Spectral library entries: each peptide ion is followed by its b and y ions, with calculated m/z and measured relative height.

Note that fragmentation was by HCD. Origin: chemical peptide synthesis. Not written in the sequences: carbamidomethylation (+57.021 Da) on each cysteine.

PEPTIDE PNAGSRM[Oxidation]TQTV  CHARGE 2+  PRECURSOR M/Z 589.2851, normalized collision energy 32
118.086:9 y1+
212.103:100 b2+
219.134:40 y2+
283.140:33 b3+
340.162:4 b4+
416.193:16 b8++
448.219:10 y8++
480.222:30 b9++
530.746:17 b10++
730.330:5 b7+
751.377:8 y6+
895.430:49 y8+
959.436:23 b9+
966.467:47 y9+
1080.510:53 y10+

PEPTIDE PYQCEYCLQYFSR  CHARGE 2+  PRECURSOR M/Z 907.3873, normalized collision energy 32
175.119:17 y1+
261.123:79 b2+
262.151:27 y2+
389.182:84 b3+
409.219:43 y3+
549.213:17 b4+
572.283:67 y4+
678.255:19 b5+
700.341:54 y5+
777.329:5 y11++
813.425:49 y6+
841.319:17 b6+
858.861:5 y12++
973.456:95 y7+
1001.349:4 b7+
1136.519:100 y8+
1242.492:4 b9+
1265.562:69 y9+
1425.593:97 y10+
1553.651:34 y11+

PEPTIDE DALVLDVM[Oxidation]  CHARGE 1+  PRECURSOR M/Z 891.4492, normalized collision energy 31
166.053:30 y1+
187.071:16 b2+
265.122:35 y2+
300.155:100 b3+
380.149:10 y3+
399.224:55 b4+
493.233:15 y4+
512.308:5 b5+
592.301:3 y5+
627.335:9 b6+
726.403:3 b7+

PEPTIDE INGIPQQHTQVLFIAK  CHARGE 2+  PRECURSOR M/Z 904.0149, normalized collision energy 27
147.113:4 y1+
218.150:12 y2+
228.134:7 b2+
285.156:40 b3+
331.234:7 y3+
398.240:9 b4+
478.302:8 y4+
591.386:5 y5+
608.825:4 b11++
665.367:4 b12++
705.399:100 y12++
738.902:7 b13++
761.941:3 y13++
790.451:10 y14++
847.473:3 y15++
888.469:4 b8+
919.561:3 y8+
1056.620:10 y9+
1184.679:7 y10+
1216.643:5 b11+
1329.727:4 b12+
1409.790:53 y12+
1476.796:4 b13+
1589.880:4 b14+

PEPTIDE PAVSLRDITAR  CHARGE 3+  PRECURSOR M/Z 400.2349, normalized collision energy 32
169.097:12 b2+
175.119:15 y1+
246.156:2 y2+
347.204:3 y3+
422.754:3 y7++
460.288:10 y4+
466.270:16 y8++
515.804:46 y9++
551.322:100 y10++
575.315:7 y5+

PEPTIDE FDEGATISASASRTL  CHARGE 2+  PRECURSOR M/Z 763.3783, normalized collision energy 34
233.150:2 y2+
263.103:30 b2+
389.251:3 y3+
392.145:6 b3+
449.167:5 b4+
476.283:7 y4+
520.204:3 b5+
547.320:9 y5+
621.251:3 b6+
634.352:23 y6+
705.389:24 y7+
792.421:100 y8+
905.505:37 y9+
1006.553:48 y10+
1077.590:10 y11+
1134.611:19 y12+
1263.654:7 y13+
1378.681:4 y14+

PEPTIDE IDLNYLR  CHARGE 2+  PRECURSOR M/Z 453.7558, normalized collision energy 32
175.119:19 y1+
229.118:27 b2+
288.203:7 y2+
342.202:1 b3+
451.266:18 y3+
565.309:40 y4+
678.393:85 y5+
793.420:100 y6+

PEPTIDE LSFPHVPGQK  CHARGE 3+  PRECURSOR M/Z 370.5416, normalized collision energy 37
147.113:14 y1+
201.123:3 b2+
215.126:1 y4++
275.171:7 y2+
332.193:18 y3+
333.190:17 y6++
381.716:8 y7++
429.246:100 y4+
528.314:19 y5+
665.373:5 y6+
762.426:4 y7+

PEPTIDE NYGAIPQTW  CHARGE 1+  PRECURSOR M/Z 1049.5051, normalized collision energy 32
205.097:13 y1+
278.114:55 b2+
306.145:33 y2+
335.135:84 b3+
406.172:70 b4+
434.203:9 y3+
519.256:6 b5+
531.256:100 y4+
644.340:5 y5+

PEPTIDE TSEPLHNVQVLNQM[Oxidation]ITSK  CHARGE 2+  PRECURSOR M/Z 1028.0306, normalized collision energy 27
234.145:11 y2+
318.130:3 b3+
335.193:23 y3+
415.182:6 b4+
448.277:10 y4+
528.266:5 b5+
595.312:8 y5+
665.325:18 b6+
723.371:6 y6+
730.878:4 b13++
764.401:41 y13++
779.368:15 b7+
804.396:12 b14++
860.938:12 b15++
869.469:100 y15++
878.437:23 b8+
911.462:7 b16++
933.991:15 y16++
950.498:17 y8+
977.507:4 y17++
1006.495:17 b9+
1049.566:11 y9+
1105.564:21 b10+
1177.625:25 y10+
1218.648:20 b11+
1276.693:16 y11+
1332.691:8 b12+
1390.736:30 y12+
1460.749:8 b13+
1527.795:11 y13+
1607.785:6 b14+
1720.869:8 b15+

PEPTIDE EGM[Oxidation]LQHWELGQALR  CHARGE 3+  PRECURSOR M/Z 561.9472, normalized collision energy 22
175.119:5 y1+
187.071:1 b2+
244.153:5 y4++
272.664:13 y5++
288.203:6 y2+
329.206:26 y6++
334.107:5 b3+
359.240:23 y3+
447.191:2 b4+
486.767:6 y8++
487.299:23 y4+
514.219:12 b8++
544.320:100 y5+
555.296:53 y9++
570.761:8 b9++
599.271:3 b10++
619.325:43 y10++
657.404:57 y6+
663.301:2 b11++
675.867:55 y11++
698.819:1 b12++
712.308:2 b6+
749.385:10 y12++
777.896:7 y13++
786.447:8 y7+
898.388:2 b7+
972.526:3 y8+
1027.430:5 b8+

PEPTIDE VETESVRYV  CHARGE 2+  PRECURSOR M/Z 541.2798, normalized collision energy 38
118.086:6 y1+
229.118:33 b2+
437.251:11 y3+
536.319:6 y4+
623.351:55 y5+
752.394:30 y6+
853.441:100 y7+
964.473:13 b8+
982.484:29 y8+